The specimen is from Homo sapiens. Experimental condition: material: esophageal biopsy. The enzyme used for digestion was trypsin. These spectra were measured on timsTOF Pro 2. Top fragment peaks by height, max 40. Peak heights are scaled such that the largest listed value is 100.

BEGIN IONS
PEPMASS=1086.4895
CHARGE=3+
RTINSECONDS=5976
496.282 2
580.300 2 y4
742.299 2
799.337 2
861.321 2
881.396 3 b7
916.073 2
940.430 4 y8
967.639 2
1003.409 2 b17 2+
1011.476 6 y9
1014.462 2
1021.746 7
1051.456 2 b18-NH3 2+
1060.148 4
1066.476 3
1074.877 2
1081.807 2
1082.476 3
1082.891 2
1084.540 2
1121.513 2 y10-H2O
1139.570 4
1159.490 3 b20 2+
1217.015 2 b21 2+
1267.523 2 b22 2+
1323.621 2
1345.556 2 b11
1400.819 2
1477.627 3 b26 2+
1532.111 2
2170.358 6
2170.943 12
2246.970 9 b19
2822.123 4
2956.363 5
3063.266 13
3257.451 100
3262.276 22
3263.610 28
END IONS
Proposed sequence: EIM[Oxidation]KAYEEDYGSSLEEDIQADTSGYLER
Match confidence: 90%
Chemical formula: C138H209N33O56S
Monoisotopic mass: 3256.4242 Da
Explained intensity: 15%
Bonds covered: 9 of 27
Residues the ladder does not order: E1-E7, E8-G11, S12-D17, I18-Q19, S23-G24, Y25-L26, E27-R28